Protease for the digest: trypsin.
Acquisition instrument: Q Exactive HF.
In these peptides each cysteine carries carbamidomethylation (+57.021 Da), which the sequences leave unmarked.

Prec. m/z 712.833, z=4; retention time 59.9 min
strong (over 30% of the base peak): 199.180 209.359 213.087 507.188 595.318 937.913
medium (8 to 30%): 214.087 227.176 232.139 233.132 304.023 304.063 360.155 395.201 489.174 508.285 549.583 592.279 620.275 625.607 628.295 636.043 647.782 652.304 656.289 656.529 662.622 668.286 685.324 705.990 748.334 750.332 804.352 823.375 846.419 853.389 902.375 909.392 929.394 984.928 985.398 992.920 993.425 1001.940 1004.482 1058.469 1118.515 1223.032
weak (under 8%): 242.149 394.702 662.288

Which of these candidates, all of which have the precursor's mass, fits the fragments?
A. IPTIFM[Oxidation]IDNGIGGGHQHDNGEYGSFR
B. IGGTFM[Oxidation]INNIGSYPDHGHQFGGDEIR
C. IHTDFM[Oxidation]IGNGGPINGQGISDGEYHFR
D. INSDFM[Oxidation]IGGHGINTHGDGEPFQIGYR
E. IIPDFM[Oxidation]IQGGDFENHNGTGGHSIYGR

The answer is E, IIPDFM[Oxidation]IQGGDFENHNGTGGHSIYGR. b and y ions matched: 1 for A, 0 for B, 1 for C, 4 for D and 18 for E.

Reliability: high, 99%
Marked peaks:
  595.318 y5
  199.180 a2
  937.913 y18++
  507.188 internal PDFM[Oxidation]
  213.087 internal PD
  993.425 b18-NH3++
  656.289 y24++++
  360.155 internal PDF
  1058.469 y20++
  628.295 y12++
  620.275 internal PDFM[Oxidation]I
  508.285 y4
  625.607 y18+++
  1118.515 y11
  929.394 y18-NH3++
  227.176 b2
  685.324 y13++
  1004.482 y10
  823.375 y15++
  909.392 y17++
  668.286 y19+++
  992.920 y19-H2O++
  846.419 y8
  1001.940 b18++
  395.201 y3
  748.334 internal PDFM[Oxidation]IQ
  232.139 y2
  705.990 y20+++
  242.149 internal IQ